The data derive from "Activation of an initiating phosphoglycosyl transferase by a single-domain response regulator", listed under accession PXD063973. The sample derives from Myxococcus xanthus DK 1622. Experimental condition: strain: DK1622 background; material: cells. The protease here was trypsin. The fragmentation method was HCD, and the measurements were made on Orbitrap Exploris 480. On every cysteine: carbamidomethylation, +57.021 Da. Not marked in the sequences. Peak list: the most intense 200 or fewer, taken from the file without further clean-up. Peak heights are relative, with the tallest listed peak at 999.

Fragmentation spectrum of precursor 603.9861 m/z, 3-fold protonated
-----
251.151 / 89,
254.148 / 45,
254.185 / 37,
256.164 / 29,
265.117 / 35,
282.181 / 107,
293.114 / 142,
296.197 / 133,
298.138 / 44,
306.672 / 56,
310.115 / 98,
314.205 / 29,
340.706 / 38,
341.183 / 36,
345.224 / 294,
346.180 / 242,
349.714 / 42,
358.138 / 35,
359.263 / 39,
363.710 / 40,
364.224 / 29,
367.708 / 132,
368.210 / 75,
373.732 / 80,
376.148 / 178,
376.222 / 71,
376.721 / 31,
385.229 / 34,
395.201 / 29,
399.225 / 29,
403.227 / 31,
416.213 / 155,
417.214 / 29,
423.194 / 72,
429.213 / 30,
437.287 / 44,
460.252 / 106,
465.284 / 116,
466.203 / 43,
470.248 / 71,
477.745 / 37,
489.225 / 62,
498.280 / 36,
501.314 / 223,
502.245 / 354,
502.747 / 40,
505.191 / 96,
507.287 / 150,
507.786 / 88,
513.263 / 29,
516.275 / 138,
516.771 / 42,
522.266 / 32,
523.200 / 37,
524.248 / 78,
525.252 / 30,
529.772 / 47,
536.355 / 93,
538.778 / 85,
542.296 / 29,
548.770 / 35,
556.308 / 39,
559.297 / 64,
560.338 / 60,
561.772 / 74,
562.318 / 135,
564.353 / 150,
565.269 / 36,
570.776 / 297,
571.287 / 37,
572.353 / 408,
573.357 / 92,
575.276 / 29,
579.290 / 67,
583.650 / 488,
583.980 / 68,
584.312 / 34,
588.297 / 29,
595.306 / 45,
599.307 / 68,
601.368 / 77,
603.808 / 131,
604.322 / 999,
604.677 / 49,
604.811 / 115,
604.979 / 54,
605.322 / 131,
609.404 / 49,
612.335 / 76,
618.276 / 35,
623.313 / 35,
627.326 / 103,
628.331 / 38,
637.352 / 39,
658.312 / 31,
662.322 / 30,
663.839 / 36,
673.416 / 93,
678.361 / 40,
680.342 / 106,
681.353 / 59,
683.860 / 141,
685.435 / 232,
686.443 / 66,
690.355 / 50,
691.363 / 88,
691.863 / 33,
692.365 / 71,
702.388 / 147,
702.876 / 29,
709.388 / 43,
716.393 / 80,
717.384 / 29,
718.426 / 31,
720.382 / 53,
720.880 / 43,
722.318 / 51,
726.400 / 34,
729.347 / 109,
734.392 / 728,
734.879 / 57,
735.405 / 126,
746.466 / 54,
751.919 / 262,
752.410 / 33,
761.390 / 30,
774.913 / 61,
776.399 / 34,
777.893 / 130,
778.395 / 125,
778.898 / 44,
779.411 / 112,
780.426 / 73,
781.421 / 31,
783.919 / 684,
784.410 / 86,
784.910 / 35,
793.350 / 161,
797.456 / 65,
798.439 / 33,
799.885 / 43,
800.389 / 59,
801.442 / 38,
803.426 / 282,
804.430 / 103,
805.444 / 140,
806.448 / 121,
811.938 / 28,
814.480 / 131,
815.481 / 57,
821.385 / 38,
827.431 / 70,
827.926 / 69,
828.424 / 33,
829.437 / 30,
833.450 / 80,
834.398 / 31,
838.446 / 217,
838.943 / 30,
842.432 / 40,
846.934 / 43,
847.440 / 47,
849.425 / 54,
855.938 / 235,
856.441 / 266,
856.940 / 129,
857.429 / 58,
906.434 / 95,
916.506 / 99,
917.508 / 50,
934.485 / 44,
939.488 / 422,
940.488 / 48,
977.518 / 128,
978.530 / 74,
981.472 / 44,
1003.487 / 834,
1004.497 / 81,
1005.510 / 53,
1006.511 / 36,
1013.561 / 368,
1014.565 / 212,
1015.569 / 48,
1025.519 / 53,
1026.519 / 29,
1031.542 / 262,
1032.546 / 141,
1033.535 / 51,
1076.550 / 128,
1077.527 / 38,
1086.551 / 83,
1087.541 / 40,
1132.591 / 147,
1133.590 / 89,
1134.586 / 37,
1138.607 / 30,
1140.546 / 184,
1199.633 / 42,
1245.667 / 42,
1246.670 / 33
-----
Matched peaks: 359.263: y3 +LVK; 637.352: y5 +YD; 367.708: y6(2+) +P; 805.444: y7 +A; 403.227: y7(2+); 934.485: y8 +E; 1031.542: y9 +P; 516.275: y9(2+); 1132.591: y10 +T; 1245.667: y11 +I; 720.382: y13(2+) +GH; 777.893: y14(2+) +N[+0.9840]; 827.431: y15(2+) +V; 855.938: y16(2+) +G; 256.164: b3 +VGV; 565.269: b6 +N[+0.9840]GH; 678.361: b7 +I; 779.411: b8 +T; 1076.550: b11 +PEA; 538.778: b11(2+); 716.393: y6-18; 717.384: y6-17; 846.934: y16-18(2+); 761.390: b8-18; 529.772: b11-18(2+); 368.210: y6(2+) M+1; 720.880: y13(2+) M+1; 778.395: y14(2+) M+1; 778.898: y14(2+) M+2; 806.448: y7 M+1; 827.926: y15(2+) M+1; 828.424: y15(2+) M+2; 847.440: y16-18(2+) M+1; 856.441: y16(2+) M+1; 856.940: y16(2+) M+2; 1032.546: y9 M+1; 1133.590: y10 M+1; 1134.586: y10 M+2; 1246.670: y11 M+1
Leading candidate: VGVN[+0.9840]GHITPEAPYDLVK (prob. 0.90)
Modified residues: deamidation on N4
Chemical formula: C82H128N20O26
Mass error: +3.1 ppm
Intensity explained: 17%
Cleavages seen: 12 of 16
Neutral mass: 1808.936 Da
Residues the ladder does not order: G5-H6, Y13-D14, L15-K17